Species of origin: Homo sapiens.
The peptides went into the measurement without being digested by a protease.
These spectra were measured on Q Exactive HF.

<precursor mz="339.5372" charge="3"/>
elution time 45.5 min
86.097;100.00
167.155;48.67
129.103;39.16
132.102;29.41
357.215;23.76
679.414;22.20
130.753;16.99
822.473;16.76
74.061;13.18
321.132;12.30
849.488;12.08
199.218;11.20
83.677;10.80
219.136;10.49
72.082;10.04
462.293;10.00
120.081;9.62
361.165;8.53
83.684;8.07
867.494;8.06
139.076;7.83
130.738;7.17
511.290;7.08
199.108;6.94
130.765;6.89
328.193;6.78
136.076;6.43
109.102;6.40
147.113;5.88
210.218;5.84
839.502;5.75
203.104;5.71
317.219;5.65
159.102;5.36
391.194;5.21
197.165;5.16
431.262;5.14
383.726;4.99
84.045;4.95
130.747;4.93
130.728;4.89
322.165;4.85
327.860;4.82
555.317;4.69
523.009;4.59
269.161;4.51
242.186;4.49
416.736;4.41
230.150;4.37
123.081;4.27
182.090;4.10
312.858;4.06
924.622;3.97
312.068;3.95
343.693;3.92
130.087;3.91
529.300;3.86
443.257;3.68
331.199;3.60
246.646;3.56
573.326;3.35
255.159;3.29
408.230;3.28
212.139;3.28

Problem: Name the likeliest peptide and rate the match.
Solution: KLDPTKTTL
Match confidence: probable, 95%

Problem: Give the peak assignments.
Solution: y1 at 132.102, y4 at 462.293, b2 at 242.186, b3 at 357.215, b5 at 555.317, b8²⁺ at 443.257, b7-H2O²⁺ at 383.726, b8-H2O at 867.494, int. TKT at 331.199, int. PTKTT at 529.300, imm T at 74.061, imm L/I at 86.097

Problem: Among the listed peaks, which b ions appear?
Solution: b2, b3, b5 and b8.